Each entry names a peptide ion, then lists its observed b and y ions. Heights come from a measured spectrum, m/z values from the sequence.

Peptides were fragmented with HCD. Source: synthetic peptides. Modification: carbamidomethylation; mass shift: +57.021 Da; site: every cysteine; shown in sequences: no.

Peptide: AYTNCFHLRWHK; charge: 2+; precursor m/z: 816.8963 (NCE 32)
147.113	324	y1
235.108	938	b2
284.172	654	y2
336.155	353	b3
450.198	112	b4
470.251	416	y3
582.274	369	b9²⁺
592.301	246	y8²⁺
610.229	143	b5
626.352	999	y4
649.322	444	y9²⁺
675.314	90	b10²⁺
699.846	818	y10²⁺
739.436	853	y5
743.844	517	b11²⁺
781.378	299	y11²⁺
876.495	998	y6
894.356	433	b7
1007.440	229	b8
1023.564	612	y7
1163.542	568	b9
1183.594	350	y8
1297.637	493	y9
1349.621	298	b10
1398.685	333	y10

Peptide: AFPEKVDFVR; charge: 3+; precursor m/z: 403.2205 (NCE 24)
175.119	25	y1
211.132	1	y3²⁺
219.113	104	b2
274.187	12	y2
316.166	2	b3
318.179	1	y5²⁺
382.227	66	y6²⁺
421.256	61	y3
446.748	43	y7²⁺
495.274	999	y8²⁺
536.283	78	y4
568.809	16	y9²⁺
635.351	105	y5
763.446	135	y6
892.489	51	y7

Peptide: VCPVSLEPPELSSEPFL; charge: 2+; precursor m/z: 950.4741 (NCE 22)
260.106	53	b2
279.170	29	y2
357.159	42	b3
376.223	484	y3
456.228	72	b4
505.266	18	y4
543.260	19	b5
592.298	11	y5
656.344	64	b6
679.330	43	y6
785.386	544	b7
792.414	34	y7
882.439	16	b8
1018.509	22	y9
1108.534	23	b10
1115.562	999	y10
1221.618	57	b11
1244.604	64	y11
1308.650	25	b12
1357.689	11	y12
1395.682	13	b13
1444.721	44	y13
1524.725	181	b14